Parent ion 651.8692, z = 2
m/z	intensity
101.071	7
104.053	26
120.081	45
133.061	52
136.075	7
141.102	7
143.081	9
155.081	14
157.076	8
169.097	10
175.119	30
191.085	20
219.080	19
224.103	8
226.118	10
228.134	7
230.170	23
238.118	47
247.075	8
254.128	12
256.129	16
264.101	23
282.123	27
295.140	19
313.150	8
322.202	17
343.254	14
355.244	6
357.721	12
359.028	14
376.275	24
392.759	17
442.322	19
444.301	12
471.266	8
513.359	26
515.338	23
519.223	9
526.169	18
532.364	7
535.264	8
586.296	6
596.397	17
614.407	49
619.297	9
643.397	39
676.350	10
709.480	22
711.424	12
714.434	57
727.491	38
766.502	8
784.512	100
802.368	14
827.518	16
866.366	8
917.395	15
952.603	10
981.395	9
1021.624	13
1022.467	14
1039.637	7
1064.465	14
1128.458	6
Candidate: (+229.16)-IVATLGPASMN
Confidence: 99%
Formula: C54[13C]4H100N13[15N]O17S
Calculated monoisotopic mass: 1301.7216 Da
Bond coverage: 9 of 10
Protein's organism: Oceanidesulfovibrio marinus
Precursor neutral mass: 1301.724 Da
Termini: one end was not made by the enzyme
Residues whose order the peaks leave open: P7-A8
Peaks accounted for: 133.061 y1+ | 264.101 y2+ | 519.223 y5+ | 343.254 b1+ | 442.322 b2+ | 513.359 b3+ | 614.407 b4+ | 727.491 b5+ | 784.512 b6+ | 952.603 b8+ | 1039.637 b9+ | 247.075 y2-NH3+ | 596.397 b4-H2O+ | 709.480 b5-H2O+ | 766.502 b6-H2O+ | 1021.624 b9-H2O+ | 226.118 int. GPA | 238.118 int. PAS-H2O | 256.129 int. PAS | 313.150 int. GPAS | 104.053 Imm-M | 230.170 intact tag

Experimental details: Sample species: Oceanidesulfovibrio marinus. Sample conditions: run type: fraction series; strain: CS1; material: cells. The peptides come from proteins digested with trypsin. Setup: Q Exactive Plus, HCD.